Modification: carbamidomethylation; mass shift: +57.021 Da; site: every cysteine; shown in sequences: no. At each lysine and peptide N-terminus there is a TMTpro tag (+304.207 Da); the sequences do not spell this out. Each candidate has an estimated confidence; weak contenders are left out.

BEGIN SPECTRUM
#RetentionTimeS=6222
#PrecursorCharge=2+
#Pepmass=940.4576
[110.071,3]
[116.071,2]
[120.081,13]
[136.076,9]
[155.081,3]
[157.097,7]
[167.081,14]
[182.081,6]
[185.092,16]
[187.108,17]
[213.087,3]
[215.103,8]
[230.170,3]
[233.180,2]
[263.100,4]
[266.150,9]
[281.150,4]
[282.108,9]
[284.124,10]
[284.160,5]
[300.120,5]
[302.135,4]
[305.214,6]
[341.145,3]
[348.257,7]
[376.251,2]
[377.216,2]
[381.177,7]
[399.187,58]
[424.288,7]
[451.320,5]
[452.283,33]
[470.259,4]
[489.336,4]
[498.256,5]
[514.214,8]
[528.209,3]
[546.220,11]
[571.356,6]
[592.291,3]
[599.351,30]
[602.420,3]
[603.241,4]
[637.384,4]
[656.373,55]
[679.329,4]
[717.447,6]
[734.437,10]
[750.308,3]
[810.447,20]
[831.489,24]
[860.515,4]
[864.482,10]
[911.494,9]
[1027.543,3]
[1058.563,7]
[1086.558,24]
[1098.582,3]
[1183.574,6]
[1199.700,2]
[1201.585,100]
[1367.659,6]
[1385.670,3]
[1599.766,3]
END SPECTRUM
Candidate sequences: {"FFGPGEFDPSVDVY": "confident"}
Mods: only the fixed ones; Chemical formula: C84[13C]7H123N15[15N]2O26; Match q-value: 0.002; Peptide ends: one end was not made by the enzyme; Order taken from the database: P4-G5, E6-F7, P9-S10, V11-D12
Annotation:
1201.585  b(8)
399.187  internal-DPSV
656.373  b(3)
452.283  b(1)
599.351  b(2)
1086.558  b(7)
810.447  b(5)
187.108  internal-SV
185.092  internal-PS
167.081  internal-PS-H2O
120.081  imm(F)
546.220  internal-PGEFD
284.124  internal-PGE
266.150  internal-PSV-H2O
136.076  imm(Y)
282.108  internal-DPS-H2O
215.103  internal-VD
157.097  internal-PS-CO
1058.563  a(7)
424.288  a(1)
182.081  y(1)
1367.659  b(10)-H2O
1183.574  b(8)-H2O
305.214  intact tag
571.356  a(2)
498.256  internal-PSVDV
300.120  internal-DPS
284.160  internal-PSV
281.150  y(2)
302.135  internal-SVD
679.329  y(6)
1385.670  b(10)
341.145  internal-GPGE
1599.766  b(12)
213.087  internal-DP
155.081  internal-GP

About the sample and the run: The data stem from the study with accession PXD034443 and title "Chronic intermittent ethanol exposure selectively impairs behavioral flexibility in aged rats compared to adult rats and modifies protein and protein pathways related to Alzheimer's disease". In terms of species, the sample is from Rattus norvegicus. Recorded for this sample: material: hippocampus; time: aged (70 weeks old at start); tmt mix: ethanol gavage and water gavage rats; fraction: 23. The peptides result from digestion with trypsin. Analysis was carried out on Q Exactive HF.